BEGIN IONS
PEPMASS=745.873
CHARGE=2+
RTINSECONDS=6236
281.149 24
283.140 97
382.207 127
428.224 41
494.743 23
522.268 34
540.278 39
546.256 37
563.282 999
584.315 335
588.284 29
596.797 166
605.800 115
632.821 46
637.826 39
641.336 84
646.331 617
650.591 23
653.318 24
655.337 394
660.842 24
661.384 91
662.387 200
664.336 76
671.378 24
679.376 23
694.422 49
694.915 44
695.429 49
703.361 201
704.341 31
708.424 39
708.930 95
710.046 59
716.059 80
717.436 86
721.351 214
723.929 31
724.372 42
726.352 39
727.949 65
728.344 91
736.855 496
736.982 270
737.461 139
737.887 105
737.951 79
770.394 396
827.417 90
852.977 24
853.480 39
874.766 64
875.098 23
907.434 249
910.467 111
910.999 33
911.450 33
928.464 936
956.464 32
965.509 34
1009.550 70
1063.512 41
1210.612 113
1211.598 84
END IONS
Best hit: GGAGGKGVWGTPGQVY 90%
Chemical formula: C67H99N19O20
Theoretical neutral mass: 1489.7314 Da
Explained intensity: 53%
Cleavages seen: 7 of 15
Protein match: Programmed cell death protein 4 (PDCD4, Q53EL6)
Location: 116-131
Organism: Homo sapiens
Stretches of unproven order: G1-K6, G7-V8, P12-Q14
Fragment assignments: y2 281.15, internal PGQ 283.14, internal PGQV 382.21, b6 428.22, y5-NH3 546.26, y5 563.28, b8 584.32, b14-H2O++ 596.80, b14++ 605.80, b15++ 655.34, y6 664.34, y7 721.35, b9 770.39, b10 827.42, y8 907.43, b11-NH3 911.45, b11 928.46, y10 1063.51, b14 1210.61

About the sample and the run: Source organism: Homo sapiens. Sample conditions: material: peripheral blood mononuclear cells; clinical group: acute myeloid leukemia; extract: HLA-bound peptides (immunoprecipitation). The samples were not digested with a protease. Fragmentation was carried out by CID.